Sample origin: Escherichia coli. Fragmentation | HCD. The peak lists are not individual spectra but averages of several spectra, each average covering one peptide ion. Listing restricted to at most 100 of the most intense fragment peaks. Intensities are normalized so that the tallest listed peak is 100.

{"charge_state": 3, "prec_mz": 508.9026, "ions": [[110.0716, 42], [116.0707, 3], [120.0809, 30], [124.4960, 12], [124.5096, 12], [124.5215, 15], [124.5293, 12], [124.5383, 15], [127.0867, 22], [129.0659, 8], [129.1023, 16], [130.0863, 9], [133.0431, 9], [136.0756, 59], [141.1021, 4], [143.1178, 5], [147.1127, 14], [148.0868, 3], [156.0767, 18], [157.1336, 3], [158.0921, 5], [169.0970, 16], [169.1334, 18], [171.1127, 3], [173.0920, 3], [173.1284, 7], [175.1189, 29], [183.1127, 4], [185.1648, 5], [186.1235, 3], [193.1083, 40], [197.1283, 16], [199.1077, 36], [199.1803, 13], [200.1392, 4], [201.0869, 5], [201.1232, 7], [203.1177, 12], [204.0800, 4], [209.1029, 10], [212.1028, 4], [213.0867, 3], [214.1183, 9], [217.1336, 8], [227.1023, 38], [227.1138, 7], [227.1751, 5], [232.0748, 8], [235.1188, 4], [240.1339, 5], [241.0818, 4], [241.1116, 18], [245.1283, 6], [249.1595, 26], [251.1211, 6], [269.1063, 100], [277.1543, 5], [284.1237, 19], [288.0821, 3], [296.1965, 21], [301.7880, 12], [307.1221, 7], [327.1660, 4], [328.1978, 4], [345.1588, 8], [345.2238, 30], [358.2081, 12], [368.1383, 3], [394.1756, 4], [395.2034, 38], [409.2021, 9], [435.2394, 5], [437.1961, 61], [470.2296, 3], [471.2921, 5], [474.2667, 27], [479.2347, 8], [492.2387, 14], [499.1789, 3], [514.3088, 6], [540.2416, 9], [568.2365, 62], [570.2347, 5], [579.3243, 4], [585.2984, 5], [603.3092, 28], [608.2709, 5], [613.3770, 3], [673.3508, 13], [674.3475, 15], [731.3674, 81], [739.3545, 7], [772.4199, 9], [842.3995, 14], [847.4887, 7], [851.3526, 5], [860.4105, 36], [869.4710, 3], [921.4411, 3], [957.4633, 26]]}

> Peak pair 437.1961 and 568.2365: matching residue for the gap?
Taking the difference yields 131.0404, in agreement with methionine (M), residue mass 131.0405.

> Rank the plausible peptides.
{"HMPAMPEGAEEGIR": "very strong"}

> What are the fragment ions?
110.0716 H immonium
129.0659 int. GA
141.1021 int. PA-CO
143.1178 int. GI-CO
158.0921 y1-NH3
169.0970 int. PA
171.1127 int. GI
173.0920 int. AE-CO
175.1189 y1
199.1077 int. PE-CO
201.0869 int. AE
227.1023 int. PE
241.1116 a2
269.1063 b2
284.1237 int. PEG
328.1978 y3-NH3
345.2238 y3
409.2021 a4
437.1961 b4
470.2296 y9-H2O++
474.2667 y4
479.2347 y9++
540.2416 a5
568.2365 b5
585.2984 y5-H2O
603.3092 y5
674.3475 y6
731.3674 y7
842.3995 y8-H2O
851.3526 b8
860.4105 y8
957.4633 y9

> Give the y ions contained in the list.
y1, y3, y4, y5, y6, y7, y8 and y9.

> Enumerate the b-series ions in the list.
b2, b4, b5 and b8.